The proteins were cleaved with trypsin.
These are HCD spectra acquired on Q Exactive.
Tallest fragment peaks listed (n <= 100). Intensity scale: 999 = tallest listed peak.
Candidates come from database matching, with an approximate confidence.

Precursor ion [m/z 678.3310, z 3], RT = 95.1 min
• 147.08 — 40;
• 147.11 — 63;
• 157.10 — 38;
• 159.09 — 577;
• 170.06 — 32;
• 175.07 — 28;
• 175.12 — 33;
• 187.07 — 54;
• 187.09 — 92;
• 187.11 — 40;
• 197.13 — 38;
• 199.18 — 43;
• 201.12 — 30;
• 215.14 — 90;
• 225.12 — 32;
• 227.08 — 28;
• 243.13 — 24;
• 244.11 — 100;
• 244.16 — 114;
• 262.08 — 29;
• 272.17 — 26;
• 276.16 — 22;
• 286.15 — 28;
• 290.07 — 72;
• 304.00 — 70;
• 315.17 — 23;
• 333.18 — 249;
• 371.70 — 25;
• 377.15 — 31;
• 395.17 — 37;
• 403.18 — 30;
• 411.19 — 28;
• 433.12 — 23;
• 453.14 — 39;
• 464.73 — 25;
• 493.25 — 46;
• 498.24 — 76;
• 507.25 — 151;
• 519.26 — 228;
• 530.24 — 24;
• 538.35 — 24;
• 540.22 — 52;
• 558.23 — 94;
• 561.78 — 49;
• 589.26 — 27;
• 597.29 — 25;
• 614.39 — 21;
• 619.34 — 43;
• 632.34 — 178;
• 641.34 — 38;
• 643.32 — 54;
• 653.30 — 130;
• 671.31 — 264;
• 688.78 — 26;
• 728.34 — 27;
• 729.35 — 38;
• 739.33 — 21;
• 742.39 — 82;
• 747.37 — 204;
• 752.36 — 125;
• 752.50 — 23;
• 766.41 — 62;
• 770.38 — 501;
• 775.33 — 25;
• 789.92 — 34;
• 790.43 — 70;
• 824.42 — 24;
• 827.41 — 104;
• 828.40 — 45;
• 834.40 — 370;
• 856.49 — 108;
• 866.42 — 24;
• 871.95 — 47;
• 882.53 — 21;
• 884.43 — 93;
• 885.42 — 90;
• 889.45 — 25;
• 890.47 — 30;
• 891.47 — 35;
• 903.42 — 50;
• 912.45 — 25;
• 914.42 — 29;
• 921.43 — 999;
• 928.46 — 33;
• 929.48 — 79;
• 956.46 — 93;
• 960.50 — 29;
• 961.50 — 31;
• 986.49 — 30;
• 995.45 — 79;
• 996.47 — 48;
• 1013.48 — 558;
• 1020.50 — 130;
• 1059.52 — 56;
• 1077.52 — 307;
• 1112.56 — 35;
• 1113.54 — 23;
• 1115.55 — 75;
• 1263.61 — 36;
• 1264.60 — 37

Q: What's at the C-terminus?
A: Lysine [K].

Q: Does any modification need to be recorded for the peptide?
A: No, none to report.

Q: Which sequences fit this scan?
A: EGAHYLVWGVSSDLWGEK
Probability: 99%

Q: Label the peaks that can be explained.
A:
int. SS-CO 147.08
y1 147.11
int. GV 157.10
Imm-W 159.09
int. SS 175.07
b2 187.07
int. VS 187.11
int. WG 244.11
y2 276.16
int. VW 286.15
y3 333.18
b4-H2O 377.15
b4 395.17
int. SSDL 403.18
b9-H2O^2+ 498.24
b9^2+ 507.25
y4 519.26
b5-H2O 540.22
b5 558.23
y5 632.34
a6 643.32
b6-H2O 653.30
b6 671.31
a7 742.39
y6 747.37
b7 770.38
y7 834.40
y8-H2O 903.42
y8 921.43
a8 928.46
b8 956.46
b9 1013.48
y9 1020.50
y10 1077.52
b10 1112.56
y11 1263.61

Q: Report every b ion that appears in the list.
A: b2, b4, b5, b6, b7, b8, b9 and b10.

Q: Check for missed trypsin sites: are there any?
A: None were missed.